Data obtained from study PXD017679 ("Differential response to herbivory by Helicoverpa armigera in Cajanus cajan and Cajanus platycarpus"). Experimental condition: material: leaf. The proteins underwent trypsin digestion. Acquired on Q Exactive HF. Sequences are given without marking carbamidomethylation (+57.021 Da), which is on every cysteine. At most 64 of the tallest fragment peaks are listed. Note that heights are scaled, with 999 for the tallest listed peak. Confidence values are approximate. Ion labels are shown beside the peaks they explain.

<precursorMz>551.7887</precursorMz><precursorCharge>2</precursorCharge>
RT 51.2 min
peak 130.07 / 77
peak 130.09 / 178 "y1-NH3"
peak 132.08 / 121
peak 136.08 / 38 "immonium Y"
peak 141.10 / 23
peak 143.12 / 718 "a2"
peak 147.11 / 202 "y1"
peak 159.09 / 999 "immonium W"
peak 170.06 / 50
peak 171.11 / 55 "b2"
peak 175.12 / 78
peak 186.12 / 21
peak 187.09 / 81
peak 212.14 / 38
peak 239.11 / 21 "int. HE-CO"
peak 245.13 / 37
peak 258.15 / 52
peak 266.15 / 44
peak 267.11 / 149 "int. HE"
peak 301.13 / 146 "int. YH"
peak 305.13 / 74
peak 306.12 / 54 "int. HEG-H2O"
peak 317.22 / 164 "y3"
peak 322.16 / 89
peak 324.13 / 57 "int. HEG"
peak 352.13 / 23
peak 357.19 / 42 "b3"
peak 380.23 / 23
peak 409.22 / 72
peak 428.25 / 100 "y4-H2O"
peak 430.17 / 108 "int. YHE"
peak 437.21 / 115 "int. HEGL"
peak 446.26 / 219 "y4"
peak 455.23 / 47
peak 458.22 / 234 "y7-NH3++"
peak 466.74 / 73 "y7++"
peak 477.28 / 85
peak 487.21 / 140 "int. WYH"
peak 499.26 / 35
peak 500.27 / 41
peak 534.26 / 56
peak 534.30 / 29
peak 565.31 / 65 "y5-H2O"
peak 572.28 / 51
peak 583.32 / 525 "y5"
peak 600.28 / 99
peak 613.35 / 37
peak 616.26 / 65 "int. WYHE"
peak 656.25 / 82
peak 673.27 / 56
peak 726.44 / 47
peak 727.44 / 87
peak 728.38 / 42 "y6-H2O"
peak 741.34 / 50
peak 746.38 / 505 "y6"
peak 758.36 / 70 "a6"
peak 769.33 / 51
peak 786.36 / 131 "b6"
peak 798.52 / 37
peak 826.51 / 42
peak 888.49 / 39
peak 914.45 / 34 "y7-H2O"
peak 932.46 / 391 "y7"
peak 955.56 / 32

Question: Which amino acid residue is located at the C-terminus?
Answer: K = lysine.

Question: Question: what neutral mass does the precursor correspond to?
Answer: 1101.563 Da [(m/z − 1.00728) × 2].

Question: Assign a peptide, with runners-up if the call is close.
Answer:
1. GIWYHEGLK (high)

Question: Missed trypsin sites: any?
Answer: There are none.